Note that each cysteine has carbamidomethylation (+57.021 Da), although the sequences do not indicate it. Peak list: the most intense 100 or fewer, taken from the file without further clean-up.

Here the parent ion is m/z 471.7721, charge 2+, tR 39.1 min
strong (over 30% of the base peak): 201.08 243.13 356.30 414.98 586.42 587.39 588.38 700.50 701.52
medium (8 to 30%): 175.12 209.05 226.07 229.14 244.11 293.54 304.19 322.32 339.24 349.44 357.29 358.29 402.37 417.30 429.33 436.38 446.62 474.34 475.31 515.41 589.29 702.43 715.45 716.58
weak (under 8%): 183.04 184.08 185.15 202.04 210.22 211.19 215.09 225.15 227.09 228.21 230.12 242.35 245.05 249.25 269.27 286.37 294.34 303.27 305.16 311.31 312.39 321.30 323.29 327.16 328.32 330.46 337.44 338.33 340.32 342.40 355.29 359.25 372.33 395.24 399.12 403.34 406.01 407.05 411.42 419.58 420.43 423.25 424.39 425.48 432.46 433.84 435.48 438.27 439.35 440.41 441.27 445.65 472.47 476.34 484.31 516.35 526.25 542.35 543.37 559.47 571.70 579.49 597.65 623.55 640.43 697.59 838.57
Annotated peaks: 175.12 y1, 304.19 y2, 417.30 y3, 474.34 y4, 587.39 y5, 700.50 y6, 414.98 y7²⁺, 243.13 b2, 356.30 b3, 526.25 b5, 225.15 b2-H2O, 226.07 b2-NH3, 339.24 b3-NH3, 328.32 a3, 357.29 b3 isotope
Best candidate: NQILGLER
Confidence in the match: 99%
Next best: none in contention
Formula: C40H71N13O13
Mass error: +0.2 ppm
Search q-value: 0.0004
Precursor neutral mass: 941.530 Da
Residues whose order the peaks leave open: none

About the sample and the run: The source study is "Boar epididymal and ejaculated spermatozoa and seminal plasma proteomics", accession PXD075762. The sample was prepared from Sus scrofa domesticus. Experimental condition: strain: Pietrain; material: ejaculated spermatozoa; health: mature fertile; fraction: gel band 3; extract: SDS extraction, SDS-PAGE in-gel tryptic digest. The proteins had been digested by trypsin. The spectra come from LTQ Orbitrap Velos, and fragmentation was by CID. Fragments were measured at unit resolution, so match them within 0.5 m/z.